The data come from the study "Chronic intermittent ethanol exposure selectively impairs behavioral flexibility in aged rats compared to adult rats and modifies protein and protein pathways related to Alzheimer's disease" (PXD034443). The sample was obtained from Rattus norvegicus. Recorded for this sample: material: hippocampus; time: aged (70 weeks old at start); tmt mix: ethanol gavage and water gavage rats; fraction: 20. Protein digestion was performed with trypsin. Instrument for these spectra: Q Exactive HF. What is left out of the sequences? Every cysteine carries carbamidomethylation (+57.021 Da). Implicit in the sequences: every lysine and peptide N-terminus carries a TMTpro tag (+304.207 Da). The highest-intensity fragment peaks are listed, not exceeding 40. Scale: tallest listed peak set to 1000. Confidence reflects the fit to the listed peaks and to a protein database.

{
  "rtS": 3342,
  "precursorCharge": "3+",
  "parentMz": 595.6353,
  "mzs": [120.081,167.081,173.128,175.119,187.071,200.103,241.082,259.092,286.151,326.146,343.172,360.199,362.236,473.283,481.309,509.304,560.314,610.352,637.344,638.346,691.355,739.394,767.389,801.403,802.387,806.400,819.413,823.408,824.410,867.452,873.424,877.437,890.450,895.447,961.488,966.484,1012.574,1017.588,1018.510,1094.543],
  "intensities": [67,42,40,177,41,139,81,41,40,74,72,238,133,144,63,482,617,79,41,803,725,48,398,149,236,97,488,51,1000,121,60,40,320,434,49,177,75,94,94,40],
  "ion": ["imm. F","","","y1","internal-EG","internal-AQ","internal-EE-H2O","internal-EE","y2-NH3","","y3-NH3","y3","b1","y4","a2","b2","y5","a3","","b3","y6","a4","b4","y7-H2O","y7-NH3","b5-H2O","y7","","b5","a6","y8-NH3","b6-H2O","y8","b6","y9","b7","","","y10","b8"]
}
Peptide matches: {"GFEEGAAQMSLGQR": "firm"}
Monoisotopic mass: 1783.8848 Da | Precursor error: -0.4 ppm | Share of listed intensity explained: 95% | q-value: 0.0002 | Protein: Peptidyl-prolyl cis-trans isomerase FKBP1B (Fkbp1b, P97534) | Organism: Rattus norvegicus | Measured neutral mass: 1783.884 Da | Order taken from the database: G12-Q13